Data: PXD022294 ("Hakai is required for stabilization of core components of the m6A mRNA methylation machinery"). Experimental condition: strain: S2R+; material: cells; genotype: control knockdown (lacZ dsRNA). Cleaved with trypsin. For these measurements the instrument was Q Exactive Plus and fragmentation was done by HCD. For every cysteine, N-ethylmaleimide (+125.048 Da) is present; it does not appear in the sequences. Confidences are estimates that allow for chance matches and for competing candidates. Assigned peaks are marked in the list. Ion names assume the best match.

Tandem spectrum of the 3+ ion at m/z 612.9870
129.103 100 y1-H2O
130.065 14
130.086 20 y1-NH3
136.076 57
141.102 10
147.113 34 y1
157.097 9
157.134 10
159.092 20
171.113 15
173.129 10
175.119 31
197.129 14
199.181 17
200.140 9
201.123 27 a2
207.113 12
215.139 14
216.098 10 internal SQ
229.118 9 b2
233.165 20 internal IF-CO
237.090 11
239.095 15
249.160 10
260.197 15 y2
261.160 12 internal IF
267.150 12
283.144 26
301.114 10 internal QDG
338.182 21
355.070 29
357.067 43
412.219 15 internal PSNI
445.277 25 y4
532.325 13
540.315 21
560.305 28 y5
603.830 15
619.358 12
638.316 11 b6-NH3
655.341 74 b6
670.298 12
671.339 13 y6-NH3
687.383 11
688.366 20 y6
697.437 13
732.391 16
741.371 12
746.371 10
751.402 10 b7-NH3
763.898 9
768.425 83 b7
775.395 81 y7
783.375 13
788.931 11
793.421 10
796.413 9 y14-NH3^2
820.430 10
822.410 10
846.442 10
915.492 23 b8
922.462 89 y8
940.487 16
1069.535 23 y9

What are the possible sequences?
DLKPSNIFFSQDGQIK
Estimated confidence: 99%

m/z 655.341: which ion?
Peak m/z 655.341 -> b6: the first 6 residues (DLKPSN), charge 1+.